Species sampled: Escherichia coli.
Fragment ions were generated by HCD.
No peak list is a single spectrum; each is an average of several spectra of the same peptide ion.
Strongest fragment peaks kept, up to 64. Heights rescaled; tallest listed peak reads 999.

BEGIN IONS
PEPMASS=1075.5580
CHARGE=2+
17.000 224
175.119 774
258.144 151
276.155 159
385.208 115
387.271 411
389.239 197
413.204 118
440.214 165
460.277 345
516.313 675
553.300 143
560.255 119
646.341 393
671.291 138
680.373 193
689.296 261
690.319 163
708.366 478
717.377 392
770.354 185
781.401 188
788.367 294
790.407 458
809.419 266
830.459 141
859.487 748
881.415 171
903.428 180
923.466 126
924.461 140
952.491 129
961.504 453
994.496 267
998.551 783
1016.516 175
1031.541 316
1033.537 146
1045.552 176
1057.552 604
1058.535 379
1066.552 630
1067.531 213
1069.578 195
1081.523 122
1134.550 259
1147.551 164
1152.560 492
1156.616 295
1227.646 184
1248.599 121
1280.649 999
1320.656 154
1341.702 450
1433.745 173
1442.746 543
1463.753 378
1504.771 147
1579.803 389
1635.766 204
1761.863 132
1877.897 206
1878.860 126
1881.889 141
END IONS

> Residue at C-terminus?
Lysine, written K.

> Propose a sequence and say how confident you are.
1. LDGATLHTNASAPALAGEALEK	secure, 99%

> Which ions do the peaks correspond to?
998.551 [y10], 1066.552 [prec-H2O^2], 1442.746 [y15], 1152.560 [b12], 708.366 [b7], 790.407 [y16^2], 961.504 [y20^2], 1341.702 [y14], 646.341 [y6], 717.377 [y7], 1579.803 [y16], 460.277 [y4], 1156.616 [y12], 994.496 [b10], 809.419 [b8], 1134.550 [b12-H2O], 389.239 [y3], 1069.578 [y11], 680.373 [a7], 781.401 [b17^2], 1227.646 [y13], 1433.745 [b15], 440.214 [b5-H2O], 276.155 [y2], 1320.656 [b14], 258.144 [a3], 1504.771 [b16], 553.300 [b6-H2O], 830.459 [y8], 924.461 [b9 13C], 1761.863 [b19], 952.491 [y20-H2O^2], 923.466 [b9], 1081.523 [b11]

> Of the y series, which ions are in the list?
y2, y3, y4, y6, y7, y8, y10, y11, y12, y13, y14, y15, y16 and y20.

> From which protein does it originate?
DNA gyrase subunit B (gyrB, P0AES6), residues 561 to 582.

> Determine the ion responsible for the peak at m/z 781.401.
The ion observed at m/z 781.401 is b17^2. It represents the first 17 residues (LDGATLHTNASAPALAG), charge 2+.